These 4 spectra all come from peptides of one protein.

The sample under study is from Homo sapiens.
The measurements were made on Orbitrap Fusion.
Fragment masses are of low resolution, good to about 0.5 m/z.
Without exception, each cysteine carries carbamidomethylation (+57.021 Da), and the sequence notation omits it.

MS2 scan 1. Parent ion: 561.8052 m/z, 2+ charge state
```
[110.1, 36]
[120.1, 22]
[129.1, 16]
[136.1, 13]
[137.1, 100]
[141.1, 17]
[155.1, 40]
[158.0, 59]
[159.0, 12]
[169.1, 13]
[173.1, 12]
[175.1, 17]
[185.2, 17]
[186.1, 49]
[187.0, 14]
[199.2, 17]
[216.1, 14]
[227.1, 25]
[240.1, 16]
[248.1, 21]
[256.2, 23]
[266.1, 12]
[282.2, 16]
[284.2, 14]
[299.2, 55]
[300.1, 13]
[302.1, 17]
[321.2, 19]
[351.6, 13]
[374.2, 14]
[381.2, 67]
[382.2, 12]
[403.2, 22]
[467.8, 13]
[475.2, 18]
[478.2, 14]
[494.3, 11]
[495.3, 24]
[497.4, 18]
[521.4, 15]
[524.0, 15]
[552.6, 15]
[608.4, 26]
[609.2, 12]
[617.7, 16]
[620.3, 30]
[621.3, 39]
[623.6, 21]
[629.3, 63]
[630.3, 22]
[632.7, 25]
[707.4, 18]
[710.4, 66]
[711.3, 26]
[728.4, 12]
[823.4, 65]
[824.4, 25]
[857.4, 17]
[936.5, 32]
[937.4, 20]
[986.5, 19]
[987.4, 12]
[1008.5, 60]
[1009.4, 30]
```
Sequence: K[+8.0142]EEVPEFTK[+8.0142], 0.99
Fragment matches: y1-H2O 137.1 | y5 629.3 | y1 155.1 | y2 256.2 | immonium F 120.1 | y5 13C 630.3 | y3 403.2 | b2-H2O 248.1 | y8 986.5 | y7 857.4 | y8 13C 987.4 | y6 728.4 | b2 266.1 | b4 494.3

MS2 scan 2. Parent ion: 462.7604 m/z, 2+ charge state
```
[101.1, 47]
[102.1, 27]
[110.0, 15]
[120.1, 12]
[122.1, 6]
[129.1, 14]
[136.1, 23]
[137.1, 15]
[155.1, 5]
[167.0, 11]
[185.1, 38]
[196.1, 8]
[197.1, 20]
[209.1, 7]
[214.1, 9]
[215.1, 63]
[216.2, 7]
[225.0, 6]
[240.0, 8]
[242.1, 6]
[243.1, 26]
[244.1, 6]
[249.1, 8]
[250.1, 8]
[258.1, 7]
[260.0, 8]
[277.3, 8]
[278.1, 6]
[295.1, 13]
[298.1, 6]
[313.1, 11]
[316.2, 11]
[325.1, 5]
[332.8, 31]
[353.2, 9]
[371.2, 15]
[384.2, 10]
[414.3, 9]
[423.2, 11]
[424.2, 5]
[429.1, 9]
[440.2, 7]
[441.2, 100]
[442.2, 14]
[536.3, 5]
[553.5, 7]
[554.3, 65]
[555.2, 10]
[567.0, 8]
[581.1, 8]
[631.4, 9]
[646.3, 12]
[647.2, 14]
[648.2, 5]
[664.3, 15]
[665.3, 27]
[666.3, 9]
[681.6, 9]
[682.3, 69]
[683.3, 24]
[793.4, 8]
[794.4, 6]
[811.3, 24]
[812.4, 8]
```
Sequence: LEQLGAQR[+10.0083], 0.99
Fragment matches: y4 441.2 | y6 682.3 | y5 554.3 | a2 215.1 | y1 185.1 | y6-NH3 665.3 | b2 243.1 | y7 811.3 | y6 13C 683.3 | b3 371.2 | y4 13C 442.2 | y2-H2O 295.1 | y1-H2O 167.0 | y2 313.1 | y5 13C 555.2 | y3 384.2 | b3-H2O 353.2 | y6-NH3 13C 666.3 | y7 13C 812.4 | y7-H2O 793.4 | b2-H2O 225.0 | y5-H2O 536.3

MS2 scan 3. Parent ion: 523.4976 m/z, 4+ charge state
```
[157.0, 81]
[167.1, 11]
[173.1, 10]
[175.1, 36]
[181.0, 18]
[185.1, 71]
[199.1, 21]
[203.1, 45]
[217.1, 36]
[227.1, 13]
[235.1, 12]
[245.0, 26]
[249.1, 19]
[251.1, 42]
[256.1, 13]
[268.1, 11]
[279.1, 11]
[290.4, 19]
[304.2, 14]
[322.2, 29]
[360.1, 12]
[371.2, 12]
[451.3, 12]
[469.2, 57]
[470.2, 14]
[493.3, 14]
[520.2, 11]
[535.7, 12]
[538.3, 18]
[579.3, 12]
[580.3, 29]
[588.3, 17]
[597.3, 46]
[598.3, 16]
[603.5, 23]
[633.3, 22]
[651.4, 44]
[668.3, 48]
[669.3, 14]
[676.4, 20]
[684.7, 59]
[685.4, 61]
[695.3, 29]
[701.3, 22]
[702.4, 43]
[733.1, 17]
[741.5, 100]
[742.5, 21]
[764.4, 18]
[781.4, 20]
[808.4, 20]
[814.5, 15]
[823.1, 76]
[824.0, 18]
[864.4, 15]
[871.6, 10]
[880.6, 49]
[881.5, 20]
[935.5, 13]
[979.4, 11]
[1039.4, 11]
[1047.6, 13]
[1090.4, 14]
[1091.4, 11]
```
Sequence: SDEDYLYR[+10.0083]EELAQFHR[+10.0083], 0.99
Fragment matches: y11^2 741.5 | y12^2 823.1 | y1 185.1 | y10^2 684.7 | y3 469.2 | y13^2 880.6 | y5 668.3 | y4 597.3 | b2 203.1 | a2 175.1 | y2 322.2 | y9^2 603.5 | y6 781.4 | y6-NH3 764.4 | y4 13C 598.3 | y3 13C 470.2 | y5 13C 669.3 | y2-H2O or a3 304.2 | y3^2 235.1 | y4-H2O 579.3 | y8^2 520.2 | y8 1039.4 | y1-H2O 167.1

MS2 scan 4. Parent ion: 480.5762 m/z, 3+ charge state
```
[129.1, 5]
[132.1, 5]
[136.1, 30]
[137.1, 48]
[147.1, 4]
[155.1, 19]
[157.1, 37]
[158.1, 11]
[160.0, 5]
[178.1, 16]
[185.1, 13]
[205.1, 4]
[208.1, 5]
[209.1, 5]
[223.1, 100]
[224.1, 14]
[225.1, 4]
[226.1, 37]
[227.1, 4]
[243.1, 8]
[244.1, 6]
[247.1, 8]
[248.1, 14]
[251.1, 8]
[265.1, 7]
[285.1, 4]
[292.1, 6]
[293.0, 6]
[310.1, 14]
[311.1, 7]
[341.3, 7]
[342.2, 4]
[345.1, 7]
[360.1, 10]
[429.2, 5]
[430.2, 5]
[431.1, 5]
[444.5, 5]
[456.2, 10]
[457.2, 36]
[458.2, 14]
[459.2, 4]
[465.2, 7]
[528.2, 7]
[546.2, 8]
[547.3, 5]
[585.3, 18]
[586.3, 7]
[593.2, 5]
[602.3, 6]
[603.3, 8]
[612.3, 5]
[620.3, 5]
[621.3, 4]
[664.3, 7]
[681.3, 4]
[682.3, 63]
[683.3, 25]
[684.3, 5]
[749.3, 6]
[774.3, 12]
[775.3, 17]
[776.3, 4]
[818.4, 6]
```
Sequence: SYENQK[+8.0142]PPFDAK[+8.0142], 0.99
Fragment matches: a2 223.1 | y6 682.3 | y1-H2O 137.1 | y2 226.1 | immonium Y 136.1 | y6 13C 683.3 | y1 155.1 | y5 585.3 | b2 251.1 | y7 818.4 | y2-NH3 209.1 | y2-H2O 208.1

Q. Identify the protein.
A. NADPH--cytochrome P450 reductase (POR, P16435).

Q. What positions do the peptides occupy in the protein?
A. KEEVPEFTK (48-56), LEQLGAQR (192-199), SYENQKPPFDAK (268-279), SDEDYLYREELAQFHR (569-584).

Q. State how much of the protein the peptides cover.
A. Sequence coverage: 45/677 residues, 7%.